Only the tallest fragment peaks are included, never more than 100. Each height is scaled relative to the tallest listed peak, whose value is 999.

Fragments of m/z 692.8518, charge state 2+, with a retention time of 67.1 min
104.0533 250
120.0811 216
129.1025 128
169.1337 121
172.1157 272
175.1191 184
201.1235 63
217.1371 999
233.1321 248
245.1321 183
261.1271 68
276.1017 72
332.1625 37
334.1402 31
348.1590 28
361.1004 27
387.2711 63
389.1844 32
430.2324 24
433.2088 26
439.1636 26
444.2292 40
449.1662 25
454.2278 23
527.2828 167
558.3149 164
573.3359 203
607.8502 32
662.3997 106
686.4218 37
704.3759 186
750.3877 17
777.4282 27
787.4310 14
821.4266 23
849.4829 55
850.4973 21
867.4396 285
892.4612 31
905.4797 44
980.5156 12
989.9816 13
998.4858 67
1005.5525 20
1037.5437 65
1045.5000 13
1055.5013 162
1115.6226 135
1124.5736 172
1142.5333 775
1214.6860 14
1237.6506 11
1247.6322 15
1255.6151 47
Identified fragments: 175.1191 (y1); 387.2711 (y3); 573.3359 (y5); 686.4218 (y6); 849.4829 (y7); 980.5156 (y8); 1037.5437 (y9); 1124.5736 (y10); 1237.6506 (y11); 261.1271 (b2); 348.1590 (b3); 233.1321 (a2); 276.1017 (int(SGM)); 389.1844 (int(ISGM)); 439.1636 (int(SGMY)); 104.0533 (Imm-M)
Suggested sequence: M(+15.99)ISGMYLGEIVR
How sure: 0.55
Other possibilities: M(+15.99)ISGLYMGELVR (prob. 0.35)
Observed mass: 1383.689 Da
Likely interfering peptide: ADEDGFEVVPIQDPVKYR/3 at m/z 693.01, with 662.3997 (y5); 777.4282 (y6); 905.4797 (y7); 1115.6226 (y9); 1214.6860 (y10)

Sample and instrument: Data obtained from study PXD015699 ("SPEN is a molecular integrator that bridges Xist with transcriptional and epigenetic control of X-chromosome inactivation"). Organism of origin: Mus musculus. Sample details: material: nuclear extract; extract: GFP-trap immunoprecipitate. Proteolysis: trypsin. Instrument = Q Exactive HF-X; fragmentation = HCD.